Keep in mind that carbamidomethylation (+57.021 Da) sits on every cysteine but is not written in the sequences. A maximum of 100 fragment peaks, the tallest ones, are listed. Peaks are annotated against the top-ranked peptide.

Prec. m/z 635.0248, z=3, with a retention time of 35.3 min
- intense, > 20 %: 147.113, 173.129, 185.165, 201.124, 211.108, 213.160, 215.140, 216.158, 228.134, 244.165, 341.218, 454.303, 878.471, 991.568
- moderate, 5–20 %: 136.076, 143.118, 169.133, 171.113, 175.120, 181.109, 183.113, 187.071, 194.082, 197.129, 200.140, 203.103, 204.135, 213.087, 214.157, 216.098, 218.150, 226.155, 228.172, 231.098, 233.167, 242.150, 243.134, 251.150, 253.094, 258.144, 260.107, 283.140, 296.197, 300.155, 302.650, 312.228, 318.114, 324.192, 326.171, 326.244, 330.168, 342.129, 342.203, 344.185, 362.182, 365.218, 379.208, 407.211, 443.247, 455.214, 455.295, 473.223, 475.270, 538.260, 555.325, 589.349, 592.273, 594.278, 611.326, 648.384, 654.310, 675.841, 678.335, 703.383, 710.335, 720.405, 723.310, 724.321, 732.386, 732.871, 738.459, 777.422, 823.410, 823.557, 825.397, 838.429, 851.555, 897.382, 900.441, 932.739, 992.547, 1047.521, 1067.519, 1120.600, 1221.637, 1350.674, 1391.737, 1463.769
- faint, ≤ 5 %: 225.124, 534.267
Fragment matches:
- 147.113: y1
- 200.140: a2
- 211.108: b2-NH3
- 226.155: y2-H2O
- 228.134: b2
- 244.165: y2
- 324.192: b3-NH3
- 326.244: internal-IVL
- 341.218: b3
- 342.203: internal-VLE
- 443.247: internal-VLET
- 454.303: y4
- 473.223: internal-LETE
- 611.326: y11^2
- 648.384: y6
- 675.841: y12^2
- 732.386: y13^2
- 777.422: y7
- 878.471: y8
- 991.568: y9
- 1120.600: y10
- 1221.637: y11
- 1350.674: y12
- 1463.769: y13
Candidate: VQIVLETELTEGHPLPK (99%)
Mods: none; Chemical formula: C86H143N21O27; Calculated mass: 1902.0462 Da; Explained intensity: 36%; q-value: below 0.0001; Protein: THAP domain containing protein 4 (EmuJ_000567400, A0A068Y7V7); Position in protein: 108-124; Taxon: Echinococcus multilocularis; Precursor neutral mass: 1902.053 Da; Order taken from the database: V1-Q2, G12-H13, P14-L15

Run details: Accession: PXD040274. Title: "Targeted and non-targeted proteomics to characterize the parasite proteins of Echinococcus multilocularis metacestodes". Derived from Echinococcus multilocularis. Digestion was done with trypsin. Note that fragmentation was by HCD.